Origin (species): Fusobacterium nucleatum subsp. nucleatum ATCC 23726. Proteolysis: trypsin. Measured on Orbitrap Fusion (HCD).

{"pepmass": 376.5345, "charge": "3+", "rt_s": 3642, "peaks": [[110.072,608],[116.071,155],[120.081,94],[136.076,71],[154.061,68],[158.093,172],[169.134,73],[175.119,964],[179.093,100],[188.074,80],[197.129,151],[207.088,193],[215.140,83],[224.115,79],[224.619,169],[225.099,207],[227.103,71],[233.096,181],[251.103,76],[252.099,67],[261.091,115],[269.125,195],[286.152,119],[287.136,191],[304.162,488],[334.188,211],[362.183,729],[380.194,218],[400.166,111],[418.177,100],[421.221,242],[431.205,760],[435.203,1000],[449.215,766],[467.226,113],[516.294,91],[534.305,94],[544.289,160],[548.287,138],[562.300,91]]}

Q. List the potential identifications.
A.
* EIHSLLMER, high

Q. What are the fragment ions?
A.
  110.072 immonium H
  158.093 y1-NH3
  175.119 y1
  207.088 internal HS-H2O
  215.140 a2
  225.099 internal HS
  233.096 internal ME-CO
  261.091 internal ME
  286.152 y2-H2O
  287.136 y2-NH3
  304.162 y2
  362.183 b3-H2O
  380.194 b3
  418.177 y3-NH3
  435.203 y3
  449.215 b4-H2O
  467.226 b4
  548.287 y4
  562.300 b5-H2O

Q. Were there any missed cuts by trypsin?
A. Zero missed sites.